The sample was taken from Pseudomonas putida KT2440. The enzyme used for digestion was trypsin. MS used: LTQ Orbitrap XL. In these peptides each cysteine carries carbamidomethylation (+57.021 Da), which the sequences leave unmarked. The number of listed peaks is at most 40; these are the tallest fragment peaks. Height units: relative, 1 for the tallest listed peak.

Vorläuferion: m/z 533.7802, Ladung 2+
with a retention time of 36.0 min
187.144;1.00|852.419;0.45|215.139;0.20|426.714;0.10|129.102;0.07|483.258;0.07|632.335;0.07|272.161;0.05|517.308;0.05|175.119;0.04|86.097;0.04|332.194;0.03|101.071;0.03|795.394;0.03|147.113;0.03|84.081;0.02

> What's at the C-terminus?
The residue is lysine (K).

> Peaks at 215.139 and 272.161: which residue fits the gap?
Delta = 57.022; match: glycine (G) (residue mass 57.021).

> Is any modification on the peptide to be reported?
No, nothing to report.

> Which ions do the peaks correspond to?
84.081 [immonium K-NH3] | 86.097 [immonium L/I] | 101.071 [immonium Q] | 129.102 [y1-H2O] | 147.113 [y1] | 187.144 [a2] | 215.139 [b2] | 272.161 [b3] | 332.194 [y3] | 426.714 [y8++] | 483.258 [y9++] | 517.308 [y5] | 632.335 [y6] | 795.394 [y7] | 852.419 [y8]

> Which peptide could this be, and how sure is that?
TLGYDGKGQK
Match confidence: 0.99
Alternative assignments: -

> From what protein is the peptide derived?
N5-carboxyaminoimidazole ribonucleotide synthase (purK, Q88C48), residues 141 to 150.

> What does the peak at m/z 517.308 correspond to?
The ion observed at m/z 517.308 is y5. It represents the last 5 residues (GKGQK), charge 1+.

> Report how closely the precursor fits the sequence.
We calculate m/z 533.7800, so the error is +0.4 ppm.

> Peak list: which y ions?
y1, y3, y5, y6, y7, y8 and y9.